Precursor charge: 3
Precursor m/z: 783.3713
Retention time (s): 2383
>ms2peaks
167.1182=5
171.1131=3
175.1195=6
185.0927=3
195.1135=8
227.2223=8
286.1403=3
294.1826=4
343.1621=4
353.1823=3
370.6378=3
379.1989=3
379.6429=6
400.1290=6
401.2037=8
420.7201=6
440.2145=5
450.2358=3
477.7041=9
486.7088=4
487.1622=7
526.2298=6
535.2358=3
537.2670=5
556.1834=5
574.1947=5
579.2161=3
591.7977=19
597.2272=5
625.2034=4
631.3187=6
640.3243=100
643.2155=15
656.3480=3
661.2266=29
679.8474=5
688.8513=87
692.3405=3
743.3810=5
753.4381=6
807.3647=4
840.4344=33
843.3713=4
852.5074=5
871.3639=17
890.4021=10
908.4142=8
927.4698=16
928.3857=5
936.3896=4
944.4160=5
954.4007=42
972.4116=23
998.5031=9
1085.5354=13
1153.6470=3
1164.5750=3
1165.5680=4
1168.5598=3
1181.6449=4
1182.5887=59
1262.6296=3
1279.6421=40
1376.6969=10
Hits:
  M(ox)DHSSSPLTPPPSASPSGSLSHR	0.99
Bonds covered: 16 of 22
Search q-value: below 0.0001
Residues the ladder does not order: M1-H3, G18-H22
Matched peaks: {"y13++": 640.3243, "y14++": 688.8513, "y12": 1182.5887, "b9-H2O": 954.4007, "y13": 1279.6421, "y8": 840.4344, "b6": 661.2266, "b9": 972.4116, "y12++": 591.7977, "b8": 871.3639, "y9": 927.4698, "b6-H2O": 643.2155, "y11": 1085.5354, "y14": 1376.6969, "b9-H2O++": 477.7041, "y10": 998.5031, "int(PP)": 195.1135, "b9-CH4SO": 908.4142, "b4": 487.1622, "b3": 400.1290, "b10-H2O++": 526.2298, "y8++": 420.7201, "y1": 175.1195, "y13-H2O++": 631.3187, "b7++": 379.6429, "b5": 574.1947, "int(PP-CO)": 167.1182, "y7": 743.3810, "y14-H2O++": 679.8474, "a9": 944.4160, "b6-CH4SO": 597.2272, "int(PPPSAS)": 537.2670, "int(PPSAS)": 440.2145, "b5-H2O": 556.1834, "b9++": 486.7088, "int(PSAS)": 343.1621, "a8": 843.3713, "y12-NH3": 1165.5680, "b8-CH4SO": 807.3647, "y6": 656.3480, "int(SP)": 185.0927, "b10++": 535.2358, "y12-H2O": 1164.5750, "int(PPPSA)": 450.2358, "int(PPSA)": 353.1823, "b7-H2O++": 370.6378, "int(PPPS)": 379.1989}

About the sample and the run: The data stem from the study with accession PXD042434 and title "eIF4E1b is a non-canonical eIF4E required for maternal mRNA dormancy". organism=Danio rerio. Anti-GFP agarose immunoprecipitation from oocyte or embryo lysates, on-bead tryptic digestion; nanoLC (PepMap C18, 120 min gradient) on Orbitrap Exploris 480 or Orbitrap Eclipse with FAIMS, data-dependent acquisition. Proteins were digested with trypsin. Fragmentation technique: HCD.